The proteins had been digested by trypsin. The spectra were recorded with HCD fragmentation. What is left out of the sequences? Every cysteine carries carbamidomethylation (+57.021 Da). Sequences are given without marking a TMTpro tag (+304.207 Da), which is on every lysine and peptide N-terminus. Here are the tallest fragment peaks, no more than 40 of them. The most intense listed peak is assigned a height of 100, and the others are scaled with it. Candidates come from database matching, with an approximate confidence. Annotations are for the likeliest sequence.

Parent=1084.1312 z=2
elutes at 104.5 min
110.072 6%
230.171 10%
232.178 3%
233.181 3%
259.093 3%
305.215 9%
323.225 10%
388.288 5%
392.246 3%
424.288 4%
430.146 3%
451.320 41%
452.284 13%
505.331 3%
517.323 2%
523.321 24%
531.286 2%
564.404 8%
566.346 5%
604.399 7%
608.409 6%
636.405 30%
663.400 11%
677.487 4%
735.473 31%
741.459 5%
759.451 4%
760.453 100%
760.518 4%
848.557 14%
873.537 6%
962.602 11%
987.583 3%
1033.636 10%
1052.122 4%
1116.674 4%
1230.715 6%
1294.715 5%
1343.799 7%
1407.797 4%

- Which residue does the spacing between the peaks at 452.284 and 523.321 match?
  Gap: 71.037 | Match: alanine (A) | Residue mass: 71.037

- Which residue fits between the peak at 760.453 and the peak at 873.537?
  The gap equals 113.084 and corresponds to leucine or isoleucine (L/I), which has a residue mass of 113.084.

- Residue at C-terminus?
  Lysine (K).

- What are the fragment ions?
  y4 = 760.453; y1 = 451.320; b4 = 735.473; b3 = 636.405; b2 = 523.321; b5 = 848.557; b1 = 452.284; y3 = 663.400; b6 = 962.602; b7 = 1033.636; tag ion = 305.215; b10-CH4SO = 1343.799; y5 = 873.537; b9-CH4SO = 1230.715; a3 = 608.409; y2 = 566.346; b9 = 1294.715; b8-CH4SO = 1116.674; a1 = 424.288; b10 = 1407.797; parent-CH4SO++ = 1052.122; y6 = 987.583

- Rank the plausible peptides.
  1. FAIVLNAM(+15.99)NLPPDK	high